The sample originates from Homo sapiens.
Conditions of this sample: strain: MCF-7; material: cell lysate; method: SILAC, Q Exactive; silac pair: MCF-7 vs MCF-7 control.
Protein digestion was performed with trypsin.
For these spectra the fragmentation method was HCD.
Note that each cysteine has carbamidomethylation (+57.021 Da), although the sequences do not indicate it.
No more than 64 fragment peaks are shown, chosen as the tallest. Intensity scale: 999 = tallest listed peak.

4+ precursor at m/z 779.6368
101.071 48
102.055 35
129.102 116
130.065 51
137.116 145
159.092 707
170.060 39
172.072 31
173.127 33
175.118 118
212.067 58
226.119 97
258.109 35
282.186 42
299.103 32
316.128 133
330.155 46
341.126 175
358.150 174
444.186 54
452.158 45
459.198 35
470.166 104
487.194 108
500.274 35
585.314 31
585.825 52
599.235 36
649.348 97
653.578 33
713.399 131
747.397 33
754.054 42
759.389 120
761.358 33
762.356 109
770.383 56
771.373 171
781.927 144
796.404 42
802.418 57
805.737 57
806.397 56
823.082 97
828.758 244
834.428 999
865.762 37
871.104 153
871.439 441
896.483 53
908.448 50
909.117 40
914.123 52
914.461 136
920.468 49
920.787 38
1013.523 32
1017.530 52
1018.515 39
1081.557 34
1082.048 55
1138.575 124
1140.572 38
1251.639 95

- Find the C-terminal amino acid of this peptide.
  Arginine, i.e. R.

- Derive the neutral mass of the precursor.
  The value is 3114.518 Da, the product of (m/z − 1.00728) and 4.

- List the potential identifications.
  GNWEQPQNQNQTQHKQRPQATAEQIR - firm, 99%

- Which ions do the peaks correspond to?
  101.071  immonium Q
102.055  immonium E
159.092  immonium W
172.072  b2
175.118  y1
226.119  int(QP)
258.109  int(EQ)
316.128  int(WE)
330.155  a3
341.126  b3-NH3
358.150  b3
444.186  int(WEQ)
459.198  a4
470.166  b4-NH3
487.194  b4
585.314  y10 2+
649.348  y11 2+
713.399  y12 2+
759.389  y19 3+
781.927  y13 2+
834.428  y21 3+
896.483  y15 2+
1013.523  y9
1017.530  y17 2+
1081.557  y18 2+
1138.575  y19 2+

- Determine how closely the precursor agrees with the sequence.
  Calc. m/z 779.6346, error +2.9 ppm.

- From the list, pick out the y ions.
  y1, y9, y10, y11, y12, y13, y15, y17, y18, y19 and y21.